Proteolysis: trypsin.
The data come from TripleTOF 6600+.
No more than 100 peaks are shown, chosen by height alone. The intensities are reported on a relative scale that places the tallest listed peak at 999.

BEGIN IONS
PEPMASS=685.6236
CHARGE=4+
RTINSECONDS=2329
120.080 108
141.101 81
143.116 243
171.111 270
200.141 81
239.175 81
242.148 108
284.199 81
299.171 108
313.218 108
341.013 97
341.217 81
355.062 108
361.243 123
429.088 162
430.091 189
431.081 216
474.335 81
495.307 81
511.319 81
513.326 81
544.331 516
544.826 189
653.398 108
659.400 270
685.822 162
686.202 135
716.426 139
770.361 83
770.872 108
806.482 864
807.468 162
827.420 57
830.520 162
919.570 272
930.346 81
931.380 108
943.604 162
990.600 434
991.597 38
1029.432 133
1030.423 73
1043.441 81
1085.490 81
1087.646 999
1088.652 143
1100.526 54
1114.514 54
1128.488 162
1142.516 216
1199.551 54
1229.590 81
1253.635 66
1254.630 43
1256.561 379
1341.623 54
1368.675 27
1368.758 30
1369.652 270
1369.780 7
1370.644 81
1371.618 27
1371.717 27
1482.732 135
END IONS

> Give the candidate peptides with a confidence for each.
{"AVIGAVVDVHYEDGNLPAIFNALTLK": "very high"}

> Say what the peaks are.
  361.24 y3
  474.34 y4
  659.40 y6
  806.48 y7
  919.57 y8
  990.60 y9
  1087.65 y10
  544.33 y10^2
  171.11 b2
  284.20 b3
  341.22 b4
  511.32 b6
  1253.64 b12
  1368.68 b13
  770.36 b15^2
  143.12 a2
  242.15 int. IGA
  299.17 int. NAL
  120.08 imm F
  991.60 y9 13C
  1088.65 y10 13C
  1254.63 b12 13C

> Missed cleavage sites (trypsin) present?
No site was missed.

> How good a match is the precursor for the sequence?
Calculated m/z: 685.6234; error: +0.4 ppm.

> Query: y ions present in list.
y3, y4, y6, y7, y8, y9 and y10.